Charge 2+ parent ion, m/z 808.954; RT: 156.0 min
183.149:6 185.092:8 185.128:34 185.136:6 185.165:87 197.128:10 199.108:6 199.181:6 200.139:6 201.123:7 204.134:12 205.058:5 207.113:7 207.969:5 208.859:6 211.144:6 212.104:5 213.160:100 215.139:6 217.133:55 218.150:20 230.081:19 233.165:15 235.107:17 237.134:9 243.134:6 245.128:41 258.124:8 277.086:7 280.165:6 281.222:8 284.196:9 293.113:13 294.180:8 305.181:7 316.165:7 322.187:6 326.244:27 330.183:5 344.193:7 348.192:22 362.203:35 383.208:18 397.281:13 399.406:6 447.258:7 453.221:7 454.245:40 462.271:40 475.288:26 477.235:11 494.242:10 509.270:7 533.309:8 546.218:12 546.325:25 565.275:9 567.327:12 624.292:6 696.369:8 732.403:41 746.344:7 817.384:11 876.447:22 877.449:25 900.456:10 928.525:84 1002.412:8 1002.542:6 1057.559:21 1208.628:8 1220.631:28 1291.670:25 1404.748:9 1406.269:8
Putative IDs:
* LVIAYEPVWAIGTGK 99%
Monoisotopic mass: 1615.8974 Da; Explained intensity: 60%; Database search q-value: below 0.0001; Source protein: Triosephosphate isomerase (tpiA, Q8KCH7); Protein's organism: Chlorobaculum tepidum; Order not shown by the fragments: L1-V2, P7-V8, G14-K15
Assigned peaks: 185.128 = int IA, 185.165 = a_2, 197.128 = int PV, 204.134 = y_2, 207.113 = int AY-CO, 213.160 = b_2, 235.107 = int AY, 258.124 = int WA, 284.196 = int VIA, 293.113 = int YE, 305.181 = y_3, 326.244 = b_3, 344.193 = y_4-H2O, 348.192 = int IAY, 362.203 = y_4, 383.208 = int PVW, 397.281 = b_4, 447.258 = int VIAY, 454.245 = int PVWA, 475.288 = y_5, 477.235 = int IAYE, 546.325 = y_6, 567.327 = int PVWAI, 732.403 = y_7, 928.525 = y_9, 1057.559 = y_10, 1220.631 = y_11, 1291.670 = y_12, 1404.748 = y_13

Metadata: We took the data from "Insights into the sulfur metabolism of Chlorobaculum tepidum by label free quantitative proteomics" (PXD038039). Biological source: Chlorobaculum tepidum TLS. Conditions of this sample: material: whole cell lysate; time: 40 hours post incubation. Digestion: trypsin. The fragmentation method was HCD.